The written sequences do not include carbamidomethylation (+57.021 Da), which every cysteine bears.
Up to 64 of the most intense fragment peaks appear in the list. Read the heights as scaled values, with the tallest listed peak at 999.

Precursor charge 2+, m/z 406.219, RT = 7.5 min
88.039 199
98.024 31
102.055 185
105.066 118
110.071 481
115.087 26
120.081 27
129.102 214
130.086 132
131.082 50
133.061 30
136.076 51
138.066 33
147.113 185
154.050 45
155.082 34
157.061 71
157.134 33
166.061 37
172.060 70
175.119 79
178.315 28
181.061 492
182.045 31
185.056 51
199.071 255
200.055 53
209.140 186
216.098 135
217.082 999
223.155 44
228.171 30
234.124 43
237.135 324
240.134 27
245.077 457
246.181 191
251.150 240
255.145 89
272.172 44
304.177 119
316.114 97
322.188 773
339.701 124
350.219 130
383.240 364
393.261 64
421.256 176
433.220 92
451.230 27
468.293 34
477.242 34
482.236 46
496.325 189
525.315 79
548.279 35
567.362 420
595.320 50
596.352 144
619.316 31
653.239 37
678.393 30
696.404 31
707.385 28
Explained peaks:
mz,ion
147.113,y1 +K
246.181,y2 +V
383.240,y3 +H
496.325,y4 +L
567.362,y5 +A
696.404,y6 +E
245.077,b2 +DE
316.114,b3 +A
129.102,y1-H2O
130.086,y1-NH3
228.171,y2-H2O
678.393,y6-H2O
339.701,y6-H2O²⁺
88.039,a1
217.082,a2
209.140,int(HV-CO)
223.155,int(LH-CO)
237.135,int(HV)
251.150,int(LH)
322.188,int(ALH)
350.219,int(LHV)
421.256,int(ALHV)
451.230,int(EALH)
102.055,imm E
110.071,imm H
Interpretation: DEALHVK - 99%
PTMs: none
Molecular formula: C35H58N10O12
Calculated mass: 810.4236 Da
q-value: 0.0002
Protein match: Microtubule-associated protein 1A (MAP1A, P78559)
Residues: 1391-1397
Protein's organism: Homo sapiens
Residues the ladder does not order: none

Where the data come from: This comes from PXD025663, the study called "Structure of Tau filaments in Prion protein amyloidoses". Derived from Homo sapiens. Experimental condition: material: frontal cortex; clinical group: Alzheimer disease; extract: sarkosyl-insoluble Tau fraction. The digestion used trypsin. These are HCD spectra acquired on Orbitrap Fusion Lumos.